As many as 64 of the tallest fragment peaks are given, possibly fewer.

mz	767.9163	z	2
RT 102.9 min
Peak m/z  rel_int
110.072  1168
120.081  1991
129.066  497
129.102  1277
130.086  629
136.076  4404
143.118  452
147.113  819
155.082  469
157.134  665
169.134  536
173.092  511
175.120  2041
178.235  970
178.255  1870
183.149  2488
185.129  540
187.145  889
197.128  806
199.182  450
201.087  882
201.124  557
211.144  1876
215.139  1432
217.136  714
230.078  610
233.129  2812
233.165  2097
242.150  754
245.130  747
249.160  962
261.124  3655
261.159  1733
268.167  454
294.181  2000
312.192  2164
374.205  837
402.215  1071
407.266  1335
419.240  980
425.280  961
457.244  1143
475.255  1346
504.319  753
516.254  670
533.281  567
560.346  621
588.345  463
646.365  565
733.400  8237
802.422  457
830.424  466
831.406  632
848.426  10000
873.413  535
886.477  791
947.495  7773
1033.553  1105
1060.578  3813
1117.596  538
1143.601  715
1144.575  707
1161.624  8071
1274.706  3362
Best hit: YPITLVN[Deamidated]SINPFR (possible) or YPITLVN[Deamidated]SLNPFR (possible)
Measured neutral mass: 1533.818 Da
Assigned peaks for the leading candidate: 848.426 y7, 733.400 y6, 1161.624 y10, 947.495 y8, 136.076 immonium Y, 1060.578 y9, 261.124 b2, 1274.706 y11, 233.129 a2, 183.149 int. PI-CO, 312.192 int. PIT, 175.120 y1, 294.181 int. PIT-H2O, 120.081 immonium F, 211.144 int. PI, 215.139 int. IT, 475.255 b4, 457.244 b4-H2O, 402.215 y3-NH3, 419.240 y3, 187.145 int. IT-CO, 374.205 b3, 197.128 int. IT-H2O, 245.130 int. PF, 1143.601 y10-H2O, 516.254 y4-NH3, 831.406 y7-NH3, 560.346 a5, 533.281 y4, 646.365 y5, 201.124 int. SI, 830.424 y7-H2O, 588.345 b5, 802.422 b7

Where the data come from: Biological source: Moorella thermoacetica ATCC 39073. Proteomics of the Moorella thermoacetica-CdS photosynthetic biohybrid system, aiming to clarify electron transport, CO2 fixation and energy production. Recorded for this sample: strain: ATCC 39073. Enzymatic digestion was performed using trypsin. The fragmentation method was HCD, and the measurements were made on Orbitrap Fusion Lumos.